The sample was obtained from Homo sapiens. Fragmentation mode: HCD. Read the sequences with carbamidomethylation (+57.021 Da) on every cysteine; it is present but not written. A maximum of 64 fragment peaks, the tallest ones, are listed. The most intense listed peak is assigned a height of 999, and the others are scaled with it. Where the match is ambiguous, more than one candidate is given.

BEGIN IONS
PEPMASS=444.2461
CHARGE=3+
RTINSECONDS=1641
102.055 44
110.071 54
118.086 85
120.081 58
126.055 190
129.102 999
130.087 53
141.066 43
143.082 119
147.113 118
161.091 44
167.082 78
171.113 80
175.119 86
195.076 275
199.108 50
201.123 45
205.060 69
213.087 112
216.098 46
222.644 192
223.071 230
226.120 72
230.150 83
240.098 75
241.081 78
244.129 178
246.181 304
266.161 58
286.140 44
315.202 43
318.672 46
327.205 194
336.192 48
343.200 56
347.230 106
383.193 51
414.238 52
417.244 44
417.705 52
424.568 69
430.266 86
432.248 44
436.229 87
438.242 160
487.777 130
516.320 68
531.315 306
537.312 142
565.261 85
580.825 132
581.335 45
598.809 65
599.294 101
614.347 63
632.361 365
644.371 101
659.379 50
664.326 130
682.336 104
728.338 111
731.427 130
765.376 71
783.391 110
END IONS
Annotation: y1 +V at 118.086, y2 +K at 246.181, y3 +T at 347.230, y4^2 +P at 222.644, y5 +S at 531.315, y5^2 at 266.161, y6 +T at 632.361, y7 +V at 731.427, y8^2 +K at 430.266, y9^2 +D at 487.777, y10^2 +V at 537.312, y11^2 +S at 580.825, y6-18 at 614.347, b2-18 at 240.098, b2-17 at 241.081, b6-17 at 682.336, b7-17 at 783.391, b11-17^2 at 598.809, a1 at 143.082, p-18^3 at 438.242, internal-TSP at 286.140, internal-PTK at 327.205, internal-VDK at 343.200
Sequence: (ac)-QSVDKVTSPTKV
Probability correct: 0.99
Matched intensity: 42%
Cleavages seen: 11 of 11
Protein: Caldesmon (CALD1, Q05682)
Taxon: Homo sapiens
Observed mass: 1329.716 Da